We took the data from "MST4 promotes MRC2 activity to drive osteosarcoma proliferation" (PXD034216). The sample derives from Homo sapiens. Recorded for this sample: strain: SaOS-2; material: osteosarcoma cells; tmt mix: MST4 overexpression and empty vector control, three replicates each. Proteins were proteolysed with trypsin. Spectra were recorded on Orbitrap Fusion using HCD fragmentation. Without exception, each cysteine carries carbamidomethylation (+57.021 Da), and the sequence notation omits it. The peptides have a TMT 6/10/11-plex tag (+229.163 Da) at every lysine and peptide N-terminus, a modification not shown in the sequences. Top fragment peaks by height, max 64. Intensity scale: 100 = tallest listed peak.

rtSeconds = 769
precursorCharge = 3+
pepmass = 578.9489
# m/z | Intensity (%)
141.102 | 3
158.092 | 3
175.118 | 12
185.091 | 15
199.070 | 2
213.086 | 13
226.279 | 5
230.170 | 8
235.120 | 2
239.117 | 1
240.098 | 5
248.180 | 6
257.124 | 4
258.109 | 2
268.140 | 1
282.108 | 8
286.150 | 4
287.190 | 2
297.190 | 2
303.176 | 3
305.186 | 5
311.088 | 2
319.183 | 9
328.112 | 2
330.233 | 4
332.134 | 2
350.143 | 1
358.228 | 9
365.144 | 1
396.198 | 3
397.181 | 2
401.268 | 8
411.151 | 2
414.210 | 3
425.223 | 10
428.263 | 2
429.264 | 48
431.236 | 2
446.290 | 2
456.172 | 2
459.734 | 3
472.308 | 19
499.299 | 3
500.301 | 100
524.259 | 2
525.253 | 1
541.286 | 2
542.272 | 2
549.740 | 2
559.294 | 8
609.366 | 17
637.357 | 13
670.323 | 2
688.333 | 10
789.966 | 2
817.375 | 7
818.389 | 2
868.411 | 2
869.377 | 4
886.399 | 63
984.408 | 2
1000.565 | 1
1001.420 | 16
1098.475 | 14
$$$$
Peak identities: {"175.118": "y1", "303.176": "y2", "431.236": "y3", "559.294": "y4", "688.333": "y5", "817.375": "y6", "886.399": "y7", "1001.420": "y8", "1098.475": "y9", "549.740": "y9++", "287.190": "b1", "358.228": "b2", "429.264": "b3", "500.301": "b4", "637.357": "b5", "319.183": "b5++", "425.223": "b7++", "459.734": "b8++", "524.259": "b9++", "158.092": "y1-NH3", "286.150": "y2-NH3", "414.210": "y3-NH3", "541.286": "y4-H2O", "542.272": "y4-NH3", "670.323": "y5-H2O", "869.377": "y7-NH3", "984.408": "y8-NH3", "330.233": "a2", "401.268": "a3", "472.308": "a4", "609.366": "a5", "185.091": "PD-CO internal", "199.070": "S[-18.0106]E internal", "213.086": "PD internal", "235.120": "HP internal", "240.098": "EQ-H2O internal", "257.124": "QQ internal", "258.109": "EQ internal", "282.108": "PDS[-18.0106] internal", "328.112": "S[-18.0106]EE internal", "350.143": "HPD internal", "411.151": "PDS[-18.0106]E internal", "456.172": "S[-18.0106]EEQ internal", "230.170": "cleaved tag"}
Candidate peptides: {"GAAAHPDS[-18.0106]EEQQQR": "90%"}
Modifications: dehydration on S8
Formula: C68[13C]4H112N23[15N]O26
Calculated monoisotopic mass: 1733.8284 Da
Precursor error: -2.0 ppm
Bond coverage: 13 of 13
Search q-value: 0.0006
Protein match: Talin-1 (TLN1, Q9Y490)
Taxon: Homo sapiens
Observed mass: 1733.825 Da